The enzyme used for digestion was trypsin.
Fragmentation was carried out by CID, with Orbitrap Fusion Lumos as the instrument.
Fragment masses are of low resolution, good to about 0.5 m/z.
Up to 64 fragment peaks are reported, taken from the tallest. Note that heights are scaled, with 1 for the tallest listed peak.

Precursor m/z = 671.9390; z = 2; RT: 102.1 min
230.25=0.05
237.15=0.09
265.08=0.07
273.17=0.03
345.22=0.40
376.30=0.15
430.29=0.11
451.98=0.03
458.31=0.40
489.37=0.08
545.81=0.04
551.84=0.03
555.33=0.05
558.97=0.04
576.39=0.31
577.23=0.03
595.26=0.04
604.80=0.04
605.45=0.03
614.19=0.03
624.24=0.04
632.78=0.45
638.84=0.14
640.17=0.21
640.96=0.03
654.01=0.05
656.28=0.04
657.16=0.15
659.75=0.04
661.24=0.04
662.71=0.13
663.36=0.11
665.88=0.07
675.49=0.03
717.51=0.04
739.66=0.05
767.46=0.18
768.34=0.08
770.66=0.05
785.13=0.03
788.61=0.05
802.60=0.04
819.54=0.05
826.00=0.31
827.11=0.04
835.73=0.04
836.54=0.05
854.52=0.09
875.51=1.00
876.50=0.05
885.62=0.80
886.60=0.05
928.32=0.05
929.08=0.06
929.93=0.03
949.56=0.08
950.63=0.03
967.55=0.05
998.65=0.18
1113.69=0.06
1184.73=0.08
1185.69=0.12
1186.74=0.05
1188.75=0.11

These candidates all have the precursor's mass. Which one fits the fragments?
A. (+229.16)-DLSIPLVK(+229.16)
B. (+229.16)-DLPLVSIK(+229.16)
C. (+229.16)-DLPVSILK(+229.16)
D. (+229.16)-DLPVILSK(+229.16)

(+229.16)-DLPLVSIK(+229.16), candidate B. Matched b and y ions stand at 6 for A, 13 for B, 11 for C and 11 for D.

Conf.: 0.99
Annotated peaks:
mz,ion
345.22,b1
376.30,y1
430.29,a2
458.31,b2
489.37,y2
555.33,b3
576.39,y3
577.23,y3 13C
662.71,precursor-H2O++
675.49,y4
767.46,b5
768.34,b5 13C
788.61,y5
836.54,b6-H2O
854.52,b6
885.62,y6
886.60,y6 13C
949.56,b7-H2O
950.63,b7-H2O 13C
967.55,b7
998.65,y7